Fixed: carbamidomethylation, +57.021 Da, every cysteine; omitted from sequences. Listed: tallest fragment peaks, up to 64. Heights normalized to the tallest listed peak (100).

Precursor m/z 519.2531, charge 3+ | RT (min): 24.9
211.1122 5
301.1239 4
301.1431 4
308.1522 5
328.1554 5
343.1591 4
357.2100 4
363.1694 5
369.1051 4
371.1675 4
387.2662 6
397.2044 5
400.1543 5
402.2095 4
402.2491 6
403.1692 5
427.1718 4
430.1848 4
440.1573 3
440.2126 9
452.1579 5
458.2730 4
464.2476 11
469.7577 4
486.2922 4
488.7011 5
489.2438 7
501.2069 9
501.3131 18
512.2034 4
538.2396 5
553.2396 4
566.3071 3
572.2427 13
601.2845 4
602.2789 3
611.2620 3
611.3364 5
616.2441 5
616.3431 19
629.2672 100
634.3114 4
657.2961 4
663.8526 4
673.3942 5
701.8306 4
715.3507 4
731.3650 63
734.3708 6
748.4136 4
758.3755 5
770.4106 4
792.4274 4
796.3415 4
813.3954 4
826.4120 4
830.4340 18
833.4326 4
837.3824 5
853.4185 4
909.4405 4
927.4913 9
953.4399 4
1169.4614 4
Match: HYQ[Deamidated]AAGPVDDNVLR
How sure: fairly confident, 95%
PTMs: deamidation on Q3; Theoretical neutral mass: 1554.7427 Da; Mass error: -3.3 ppm; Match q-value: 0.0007; Protein: Deoxyhypusine synthase-like protein (CC_0359, Q9AB72); Organism: Caulobacter vibrioides; Observed mass: 1554.737 Da; Order taken from the database: H1-Y2, Q3-A4, V12-R14
Explained peaks:
b6: 629.2672
y6: 731.3650
y5: 616.3431
y7: 830.4340
y4: 501.3131
b5: 572.2427
y8^2: 464.2476
b4: 501.2069
y8: 927.4913
y3: 387.2662
b2: 301.1239
b6-H2O: 611.2620

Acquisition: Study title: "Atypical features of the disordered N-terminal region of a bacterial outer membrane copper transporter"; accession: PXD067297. Organism: Caulobacter vibrioides NA1000. Proteins were cut into peptides with trypsin. For these measurements the instrument was timsTOF Pro.